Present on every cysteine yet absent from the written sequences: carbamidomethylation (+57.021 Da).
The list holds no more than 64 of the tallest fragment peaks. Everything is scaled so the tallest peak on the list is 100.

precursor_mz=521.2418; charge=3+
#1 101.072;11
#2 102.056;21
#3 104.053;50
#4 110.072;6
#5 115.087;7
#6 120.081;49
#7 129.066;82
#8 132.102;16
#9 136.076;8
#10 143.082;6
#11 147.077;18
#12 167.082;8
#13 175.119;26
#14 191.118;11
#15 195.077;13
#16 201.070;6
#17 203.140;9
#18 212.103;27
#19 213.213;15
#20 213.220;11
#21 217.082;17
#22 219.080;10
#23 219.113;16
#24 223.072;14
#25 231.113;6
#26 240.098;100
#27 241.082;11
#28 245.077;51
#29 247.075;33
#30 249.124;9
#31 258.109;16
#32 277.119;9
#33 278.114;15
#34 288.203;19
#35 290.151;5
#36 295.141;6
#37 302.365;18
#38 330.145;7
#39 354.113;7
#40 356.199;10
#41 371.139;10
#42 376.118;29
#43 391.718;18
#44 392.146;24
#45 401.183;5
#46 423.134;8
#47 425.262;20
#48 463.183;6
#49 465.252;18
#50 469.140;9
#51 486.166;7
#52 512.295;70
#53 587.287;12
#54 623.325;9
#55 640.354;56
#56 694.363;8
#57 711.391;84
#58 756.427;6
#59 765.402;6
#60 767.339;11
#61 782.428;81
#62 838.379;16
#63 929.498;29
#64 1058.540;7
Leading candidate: EQMDEFAAQSHLR, probability 0.99
Mods: none | Formula: C65H100N20O23S | Calculated monoisotopic mass: 1560.6991 Da | Error: +2.9 ppm | Explained intensity: 74% | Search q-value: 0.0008 | Observed mass: 1560.704 Da
Assigned peaks: 101.072 immonium Q | 102.056 a1+ | 104.053 immonium M | 110.072 immonium H | 115.087 AA-CO internal | 120.081 immonium F | 143.082 AA internal | 175.119 y1+ | 191.118 FA-CO internal | 217.082 DE-CO internal | 219.080 MD-CO internal | 219.113 FA internal | 240.098 b2-H2O+ | 241.082 b2-NH3+ | 245.077 DE internal | 247.075 MD internal | 249.124 EF-CO internal | 258.109 b2+ | 277.119 EF internal | 288.203 y2+ | 290.151 FAA internal | 356.199 y6++ | 371.139 b3-H2O+ | 376.118 MDE internal | 391.718 y7++ | 392.146 DEF internal | 425.262 y3+ | 463.183 DEFA internal | 465.252 y8++ | 486.166 b4-H2O+ | 512.295 y4+ | 587.287 y10++ | 623.325 y5-NH3+ | 640.354 y5+ | 694.363 y6-NH3+ | 711.391 y6+ | 765.402 y7-NH3+ | 782.428 y7+ | 929.498 y8+ | 1058.540 y9+

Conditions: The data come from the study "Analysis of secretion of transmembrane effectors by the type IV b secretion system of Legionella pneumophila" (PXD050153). Derived from Legionella pneumophila. Enzyme used for proteolysis: trypsin. Spectra from Q Exactive, fragmentation method HCD.